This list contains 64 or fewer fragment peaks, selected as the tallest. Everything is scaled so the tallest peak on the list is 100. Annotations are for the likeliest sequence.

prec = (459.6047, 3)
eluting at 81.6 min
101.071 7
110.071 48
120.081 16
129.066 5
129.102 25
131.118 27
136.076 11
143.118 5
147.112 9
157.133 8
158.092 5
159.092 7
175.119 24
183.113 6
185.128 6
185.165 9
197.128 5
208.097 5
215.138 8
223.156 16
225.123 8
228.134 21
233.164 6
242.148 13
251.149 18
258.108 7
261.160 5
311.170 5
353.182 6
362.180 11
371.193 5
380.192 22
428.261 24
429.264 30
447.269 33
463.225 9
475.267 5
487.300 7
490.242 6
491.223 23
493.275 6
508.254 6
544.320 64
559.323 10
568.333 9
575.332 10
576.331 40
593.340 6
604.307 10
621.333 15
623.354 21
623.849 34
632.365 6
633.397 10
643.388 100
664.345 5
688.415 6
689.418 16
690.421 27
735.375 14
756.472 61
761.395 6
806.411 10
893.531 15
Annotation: 175.119: y1+ +R; 487.300: y4+ +AQL; 544.320: y5+ +G; 643.388: y6+ +V; 756.472: y7+ +I; 893.531: y8+ +H; 447.269: y8++; 568.333: y10++ +EL; 632.365: y11++ +Q; 242.148: b2+ +LQ; 371.193: b3+ +E; 621.333: b5+ +LH; 311.170: b5++; 158.092: y1-NH3+; 559.323: y10-H2O++; 623.354: y11-H2O++; 623.849: y11-NH3++; 225.123: b2-NH3+; 353.182: b3-H2O+; 604.307: b5-NH3+; 593.340: b11-NH3++; 223.156: int(LH-CO); 251.149: int(LH); 258.108: int(QE); 362.180: int(ELH-H2O); 380.192: int(ELH); 493.275: int(ELHI); 508.254: int(QELH); 101.071: Q immonium; 110.071: H immonium
Sequences that fit:
1. LQELHIVGAQLR, 99%
Intensity explained: 58%; Protein match: Leucine-rich repeat and immunoglobulin-like domain-containing nogo receptor-interacting protein 2 (Lingo2, Q3URE9); Protein positions: 299-310; Organism: Mus musculus
Probable second peptide in the scan: AGVIFPVGR, charge 2, m/z 458.27; its peaks: 129.066: b2+; 228.134: b3+; 428.261: y4+; 575.332: y5+; 688.415: y6+

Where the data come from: Sample species: Mus musculus. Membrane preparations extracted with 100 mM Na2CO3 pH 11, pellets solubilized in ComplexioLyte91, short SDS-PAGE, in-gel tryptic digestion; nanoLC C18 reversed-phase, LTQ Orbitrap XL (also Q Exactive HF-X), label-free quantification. Conditions of this sample: genotype: wild type; material: forebrain; extract: integral membrane fraction (carbonate-extracted); time: adult. The proteins underwent trypsin digestion.